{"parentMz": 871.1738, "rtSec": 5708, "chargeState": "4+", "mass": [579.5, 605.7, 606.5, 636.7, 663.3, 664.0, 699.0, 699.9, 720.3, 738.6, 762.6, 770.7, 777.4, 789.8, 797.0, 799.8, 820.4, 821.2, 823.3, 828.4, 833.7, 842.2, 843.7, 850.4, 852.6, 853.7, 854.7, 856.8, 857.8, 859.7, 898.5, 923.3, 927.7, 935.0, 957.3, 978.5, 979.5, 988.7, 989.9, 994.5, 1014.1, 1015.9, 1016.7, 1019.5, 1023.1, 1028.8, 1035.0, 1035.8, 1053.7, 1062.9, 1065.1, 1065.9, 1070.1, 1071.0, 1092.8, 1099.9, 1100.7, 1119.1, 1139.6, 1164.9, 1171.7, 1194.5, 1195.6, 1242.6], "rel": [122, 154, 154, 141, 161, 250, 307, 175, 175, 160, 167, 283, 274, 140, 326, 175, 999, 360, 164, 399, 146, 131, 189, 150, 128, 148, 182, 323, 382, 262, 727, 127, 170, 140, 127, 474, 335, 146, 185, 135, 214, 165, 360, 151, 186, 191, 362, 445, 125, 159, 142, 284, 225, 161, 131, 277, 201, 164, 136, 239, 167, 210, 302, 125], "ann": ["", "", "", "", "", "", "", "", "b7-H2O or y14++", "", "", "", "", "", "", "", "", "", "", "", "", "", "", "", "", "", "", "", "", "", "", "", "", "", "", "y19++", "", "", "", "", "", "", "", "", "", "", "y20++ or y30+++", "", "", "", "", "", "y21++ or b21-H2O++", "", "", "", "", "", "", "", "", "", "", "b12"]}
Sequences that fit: {"GEPPEEVC[Carbamidomethyl]MAAATALC[Carbamidomethyl]GVVTLSEGAHSAAVLLDR": 0.90}
Modifications: carbamidomethylation on C8 and carbamidomethylation on C16
Bonds covered: 2 of 33
Protein's organism: Trypanosoma brucei
Stretches of unproven order: G1-A12, T13-L15, C16-R34

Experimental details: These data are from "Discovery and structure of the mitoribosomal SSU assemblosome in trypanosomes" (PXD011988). This sample is of Trypanosoma brucei brucei TREU927 origin. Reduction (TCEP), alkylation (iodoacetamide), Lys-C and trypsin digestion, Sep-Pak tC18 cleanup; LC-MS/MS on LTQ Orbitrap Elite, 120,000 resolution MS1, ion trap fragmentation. The sample was digested using trypsin. Note that the instrument was LTQ Orbitrap Elite. Low-resolution MS/MS; allow 0.5 m/z on fragment masses.